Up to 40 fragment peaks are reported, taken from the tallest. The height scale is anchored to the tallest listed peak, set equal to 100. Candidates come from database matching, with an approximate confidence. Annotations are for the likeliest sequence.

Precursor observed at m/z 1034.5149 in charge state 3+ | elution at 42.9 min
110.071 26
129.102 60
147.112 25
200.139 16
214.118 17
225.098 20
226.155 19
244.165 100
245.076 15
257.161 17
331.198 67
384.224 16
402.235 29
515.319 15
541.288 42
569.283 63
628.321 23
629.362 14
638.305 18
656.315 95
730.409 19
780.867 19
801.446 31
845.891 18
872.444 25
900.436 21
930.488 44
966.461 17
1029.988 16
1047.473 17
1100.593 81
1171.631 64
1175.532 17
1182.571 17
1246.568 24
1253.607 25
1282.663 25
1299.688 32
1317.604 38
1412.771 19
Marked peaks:
y1 +K: 147.112
y2 +P: 244.165
y3 +S: 331.198
y4 +A: 402.235
y5 +I: 515.319
y6 +N: 629.362
y7 +T: 730.409
y8 +A: 801.446
y9 +E: 930.488
y11 +GI: 1100.593
y12 +A: 1171.631
y13 +Q: 1299.688
y14 +L: 1412.771
b3 +VGG: 214.118
b6 +AFH: 569.283
b7 +S: 656.315
b9 +PF: 900.436
b10 +M[Oxidation]: 1047.473
b11 +Q: 1175.532
b12 +A: 1246.568
b13 +A: 1317.604
b15++ +KD: 780.867
b20++: 1029.988
y2-H2O: 226.155
y4-H2O: 384.224
y13-NH3: 1282.663
b7-H2O: 638.305
b12-CH4SO: 1182.571
b13-CH4SO: 1253.607
a2: 129.102
a6: 541.288
a7: 628.321
a9: 872.444
internal AK: 200.139
internal HS: 225.098
internal DE: 245.076
Imm-H: 110.071
First choice: VGGAFHSPFM[Oxidation]QAAKDELQAGIEATNIASPK - secure
Modifications: oxidation on M10
Precursor mass error: -1.9 ppm
Matched intensity: 96%
Cleavages seen: 23 of 29
Precursor neutral mass: 3100.523 Da

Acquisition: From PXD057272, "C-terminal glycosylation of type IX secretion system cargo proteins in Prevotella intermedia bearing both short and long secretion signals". The sample analysed here came from Prevotella intermedia ATCC 25611 = DSM 20706. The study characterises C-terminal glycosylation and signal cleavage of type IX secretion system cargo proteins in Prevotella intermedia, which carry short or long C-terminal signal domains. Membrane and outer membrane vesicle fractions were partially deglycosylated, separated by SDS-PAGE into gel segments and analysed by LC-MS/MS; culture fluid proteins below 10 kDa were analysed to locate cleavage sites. The sample: strain: ATCC 25611; medium: brain-heart infusion and tryptic soy broth with hemin, vitamin K and cysteine; time: 24 h growth. Enzyme used for proteolysis: trypsin. Mass spectrometer used: Orbitrap Fusion Lumos.